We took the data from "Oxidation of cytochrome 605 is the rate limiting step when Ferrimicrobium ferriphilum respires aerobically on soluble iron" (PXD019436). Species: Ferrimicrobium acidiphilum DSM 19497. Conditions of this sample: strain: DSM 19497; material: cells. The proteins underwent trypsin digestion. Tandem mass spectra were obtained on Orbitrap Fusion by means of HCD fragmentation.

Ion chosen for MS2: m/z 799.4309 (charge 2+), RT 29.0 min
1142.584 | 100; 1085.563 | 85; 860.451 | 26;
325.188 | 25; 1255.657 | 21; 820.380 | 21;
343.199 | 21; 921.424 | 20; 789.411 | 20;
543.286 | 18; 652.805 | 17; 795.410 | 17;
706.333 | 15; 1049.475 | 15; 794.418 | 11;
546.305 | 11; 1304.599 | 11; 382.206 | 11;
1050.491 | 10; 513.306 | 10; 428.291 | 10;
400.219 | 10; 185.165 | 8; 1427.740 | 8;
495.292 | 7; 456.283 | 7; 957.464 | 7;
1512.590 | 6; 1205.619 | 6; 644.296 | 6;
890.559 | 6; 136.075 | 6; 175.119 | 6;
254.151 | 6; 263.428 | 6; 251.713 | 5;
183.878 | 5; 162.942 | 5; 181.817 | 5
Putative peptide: GITALGPGAAGAQLEGSK - strong, 90%
Mods: none
Molecular formula: C68H116N20O24
Monoisotopic mass: 1596.8471 Da
Precursor mass error: +0.1 ppm
Matched intensity: 55%
Backbone bonds with an ion: 5 of 17
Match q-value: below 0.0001
Protein: Phosphoribosylamine--glycine ligase (purD, A0A0D8FVE0)
Protein positions: 73-90
Organism: Ferrimicrobium acidiphilum
Measured neutral mass: 1596.847 Da
Annotated peaks: y13 1142.58; y12 1085.56; y9 860.45; b4-H2O 325.19; b4 343.20; y8 789.41; y12²⁺ 543.29; b6 513.31; a5 428.29; b6-H2O 495.29; b5 456.28; b3-H2O 254.15
Probable second peptide in the scan: LVNGVMTC(cam)ESPGTGATNC(cam)GAGVSR (3+, m/z 799.03): y1 175.12; y6 546.31; y7 706.33; y8 820.38; y9 921.42; y14 1304.60